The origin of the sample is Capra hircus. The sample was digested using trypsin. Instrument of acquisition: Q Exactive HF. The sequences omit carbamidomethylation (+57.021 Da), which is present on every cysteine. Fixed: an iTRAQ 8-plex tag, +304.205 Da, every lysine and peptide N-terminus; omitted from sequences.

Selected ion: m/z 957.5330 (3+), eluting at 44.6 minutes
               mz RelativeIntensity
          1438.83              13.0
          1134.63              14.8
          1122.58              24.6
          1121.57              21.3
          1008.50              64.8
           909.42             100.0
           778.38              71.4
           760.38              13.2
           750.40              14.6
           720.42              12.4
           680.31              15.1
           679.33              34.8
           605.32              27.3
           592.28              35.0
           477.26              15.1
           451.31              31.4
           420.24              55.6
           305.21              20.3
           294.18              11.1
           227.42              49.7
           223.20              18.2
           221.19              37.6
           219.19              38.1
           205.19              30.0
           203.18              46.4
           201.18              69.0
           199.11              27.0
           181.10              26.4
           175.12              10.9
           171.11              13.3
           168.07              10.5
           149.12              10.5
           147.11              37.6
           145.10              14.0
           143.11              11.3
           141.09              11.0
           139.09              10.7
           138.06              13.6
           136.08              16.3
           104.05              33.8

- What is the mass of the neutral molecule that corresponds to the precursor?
  2869.577 Da, i.e. (m/z − 1.00728) × 3.

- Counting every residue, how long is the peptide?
  Length: 18 residues.

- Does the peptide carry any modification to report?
  Modified: yes (deamidation on N1).

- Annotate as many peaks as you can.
  104.05,Imm-M
171.11,internal-PT-CO
181.10,internal-PT-H2O
199.11,internal-PT
420.24,b1
451.31,y1
477.26,b2
592.28,b3
679.33,b4
760.38,b5-H2O
778.38,b5
909.42,b6
1008.50,b7
1121.57,b8
1438.83,y7

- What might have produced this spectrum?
  N[+0.9840]GDSVMVLPTIPEEEAKK
Match confidence: secure, 99%

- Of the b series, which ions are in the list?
  b1, b2, b3, b4, b5, b6, b7 and b8.

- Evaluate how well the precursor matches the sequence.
  Error in ppm: -3.6 (calculated m/z 957.5364).

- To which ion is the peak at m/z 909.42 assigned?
  m/z 909.42 is b6: the first 6 residues (NGDSVM), charge 1+.

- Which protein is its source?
  Peroxiredoxin-6 (A0A8C2R608), residues 308 to 325; the same sequence is also encoded elsewhere (other genes: 3).